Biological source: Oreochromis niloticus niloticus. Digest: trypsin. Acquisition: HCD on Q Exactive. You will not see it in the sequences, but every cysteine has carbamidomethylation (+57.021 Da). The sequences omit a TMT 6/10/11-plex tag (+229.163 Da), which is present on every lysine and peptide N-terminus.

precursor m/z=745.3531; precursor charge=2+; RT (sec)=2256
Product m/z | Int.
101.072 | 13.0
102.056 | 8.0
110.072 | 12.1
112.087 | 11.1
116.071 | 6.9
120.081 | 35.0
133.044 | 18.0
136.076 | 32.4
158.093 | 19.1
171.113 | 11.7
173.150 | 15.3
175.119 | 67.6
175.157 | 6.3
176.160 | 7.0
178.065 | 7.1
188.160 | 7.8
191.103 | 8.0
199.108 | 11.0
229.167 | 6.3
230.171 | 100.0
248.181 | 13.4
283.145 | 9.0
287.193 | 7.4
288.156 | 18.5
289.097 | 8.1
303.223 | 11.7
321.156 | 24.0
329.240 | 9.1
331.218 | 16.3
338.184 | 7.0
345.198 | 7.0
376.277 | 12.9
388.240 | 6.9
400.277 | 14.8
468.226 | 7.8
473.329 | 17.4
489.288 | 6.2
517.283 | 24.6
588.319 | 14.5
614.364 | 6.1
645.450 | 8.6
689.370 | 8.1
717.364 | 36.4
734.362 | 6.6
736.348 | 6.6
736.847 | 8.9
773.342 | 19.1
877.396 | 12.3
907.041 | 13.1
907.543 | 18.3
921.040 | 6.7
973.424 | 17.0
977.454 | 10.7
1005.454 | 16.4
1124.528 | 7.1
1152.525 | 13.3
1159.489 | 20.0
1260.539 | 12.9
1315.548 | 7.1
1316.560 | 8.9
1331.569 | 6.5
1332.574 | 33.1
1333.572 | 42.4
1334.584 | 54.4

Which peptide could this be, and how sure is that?
1) TGEAECQFYR	very high

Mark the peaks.
175.119,y1
338.184,y2
773.342,y5
973.424,y7
1159.489,y9
331.218,b1
388.240,b2
517.283,b3
588.319,b4
717.364,b5
877.396,b6
1005.454,b7
1152.525,b8
158.093,y1-NH3
321.156,y2-NH3
468.226,y3-NH3
303.223,a1
489.288,a3
689.370,a5
977.454,a7
1124.528,a8
736.348,prec-H2O++
289.097,int. CQ
101.072,imm(Q)
102.056,imm(E)
112.087,imm(R-NH3)
120.081,imm(F)
133.044,imm(C(cam))
136.076,imm(Y)
230.171,whole tag
736.847,prec-H2O++ iso1

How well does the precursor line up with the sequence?
By calculation the m/z is 745.3508, which means an error of +3.1 ppm.